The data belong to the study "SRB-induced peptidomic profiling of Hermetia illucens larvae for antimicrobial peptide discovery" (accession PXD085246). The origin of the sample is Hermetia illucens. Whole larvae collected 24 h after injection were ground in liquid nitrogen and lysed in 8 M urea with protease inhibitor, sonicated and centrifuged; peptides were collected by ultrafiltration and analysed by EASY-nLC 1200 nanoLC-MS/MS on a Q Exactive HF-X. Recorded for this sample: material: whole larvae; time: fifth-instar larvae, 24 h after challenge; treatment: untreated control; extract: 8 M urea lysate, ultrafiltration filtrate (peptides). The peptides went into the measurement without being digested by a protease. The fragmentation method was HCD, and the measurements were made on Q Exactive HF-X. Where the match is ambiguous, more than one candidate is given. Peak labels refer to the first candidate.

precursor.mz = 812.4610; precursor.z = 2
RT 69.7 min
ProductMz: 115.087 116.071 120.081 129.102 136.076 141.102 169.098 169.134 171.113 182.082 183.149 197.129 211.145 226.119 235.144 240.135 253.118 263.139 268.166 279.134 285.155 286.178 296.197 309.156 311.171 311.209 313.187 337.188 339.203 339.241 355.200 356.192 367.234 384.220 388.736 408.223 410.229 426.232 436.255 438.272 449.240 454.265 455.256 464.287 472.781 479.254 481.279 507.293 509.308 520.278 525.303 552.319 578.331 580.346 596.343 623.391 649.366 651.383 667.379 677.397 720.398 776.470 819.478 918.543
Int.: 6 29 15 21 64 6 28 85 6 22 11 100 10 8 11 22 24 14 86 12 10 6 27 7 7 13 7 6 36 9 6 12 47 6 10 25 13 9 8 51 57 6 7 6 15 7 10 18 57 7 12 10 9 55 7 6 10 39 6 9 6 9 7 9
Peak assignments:
ion	m/z
y1 +Y	182.082
y2 +A	253.118
y4 +PV	449.240
y5 +A	520.278
b3 +AAP	240.135
b4 +V	339.203
b5 +V	438.272
b6 +A	509.308
b7 +A	580.346
b8 +A	651.383
b10 +PA	819.478
b11 +V	918.543
a2	115.087
a4	311.209
a8	623.391
APV internal	268.166
VVS internal	286.178
PVV internal	296.197
AAAP internal	311.171
VAAA internal	313.187
VSAP internal	355.200
APVV internal	367.234
PAVVS internal	454.265
PAVVSA internal	525.303
Imm-Y	136.076
Best candidate: AAPVVAAAPAVVSAPVAY, probability 99%
Modifications: none
Monoisotopic mass: 1622.9032 Da
Precursor mass error: +2.6 ppm
Share of listed intensity explained: 53%
Bonds covered: 12 of 17
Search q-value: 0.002
Protein: Calphotin-like (HERILL_LOCUS5707, A0A7R8UL47)
Position in protein: 112-129
Order not fixed by the main ion series: A1-P3, P9-A10, V12-S13, P15-V16